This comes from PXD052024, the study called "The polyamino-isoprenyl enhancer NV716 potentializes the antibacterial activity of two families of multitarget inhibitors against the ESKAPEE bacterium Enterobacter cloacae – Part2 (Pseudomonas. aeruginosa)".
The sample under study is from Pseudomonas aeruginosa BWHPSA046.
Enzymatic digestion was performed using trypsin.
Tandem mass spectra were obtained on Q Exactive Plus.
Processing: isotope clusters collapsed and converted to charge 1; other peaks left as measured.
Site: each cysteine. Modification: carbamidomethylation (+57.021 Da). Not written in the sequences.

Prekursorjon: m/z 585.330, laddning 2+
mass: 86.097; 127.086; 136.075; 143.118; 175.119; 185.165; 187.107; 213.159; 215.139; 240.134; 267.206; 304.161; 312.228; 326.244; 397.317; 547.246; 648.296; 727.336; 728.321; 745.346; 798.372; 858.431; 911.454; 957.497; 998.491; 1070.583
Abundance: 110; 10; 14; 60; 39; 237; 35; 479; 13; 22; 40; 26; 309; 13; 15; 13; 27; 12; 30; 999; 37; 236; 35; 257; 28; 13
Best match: VLVIPTNEER
Match probability: 0.99
Modifications: none | Elemental formula: C51H88N14O17 | Share of listed intensity explained: 90% | Backbone bonds with an ion: 8 of 9 | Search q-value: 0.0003 | Protein's organism: Pseudomonas aeruginosa | Neutral mass: 1168.645 Da
Assigned peaks:
86.097: immonium L/I
175.119: y(1)
185.165: a(2)
213.159: b(2)
304.161: y(2)
312.228: b(3)
326.244: internal LVI
547.246: y(4)
648.296: y(5)
727.336: y(6)-18
728.321: y(6)-17
745.346: y(6)
858.431: y(7)
957.497: y(8)
1070.583: y(9)